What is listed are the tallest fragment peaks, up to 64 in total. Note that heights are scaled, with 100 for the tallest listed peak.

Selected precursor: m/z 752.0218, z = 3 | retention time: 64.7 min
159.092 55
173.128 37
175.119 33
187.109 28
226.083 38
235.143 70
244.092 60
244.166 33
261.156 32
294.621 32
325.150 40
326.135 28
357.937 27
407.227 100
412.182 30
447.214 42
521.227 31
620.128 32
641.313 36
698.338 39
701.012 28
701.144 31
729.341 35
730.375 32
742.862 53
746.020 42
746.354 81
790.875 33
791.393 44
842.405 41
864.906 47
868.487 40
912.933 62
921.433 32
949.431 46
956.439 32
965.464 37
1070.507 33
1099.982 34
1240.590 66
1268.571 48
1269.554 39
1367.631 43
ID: QDVSPFNVVAW[+31.9898]HGNYTPYK (prob. 40%)
Precursor neutral mass: 2253.044 Da
What each peak is: W immonium = 159.092; b2-H2O = 226.083; b2 = 244.092; b3-H2O = 325.150; b3-NH3 = 326.135; y3 = 407.227; b4-H2O = 412.182; prec-H2O^3 = 746.020; prec-H2O^3 M+1 = 746.354; y13^2 = 790.875; y7 = 842.405; y15^2 = 912.933; y10 = 1268.571; y11 = 1367.631

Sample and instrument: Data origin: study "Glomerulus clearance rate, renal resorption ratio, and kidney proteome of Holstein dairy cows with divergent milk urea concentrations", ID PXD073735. Sample: Bos taurus. Recorded for this sample: strain: German Holstein; material: kidney cortex and medulla; medium: total mixed ration, 15% crude protein. Proteolysis was carried out with trypsin. The peptides were measured on Q Exactive HF.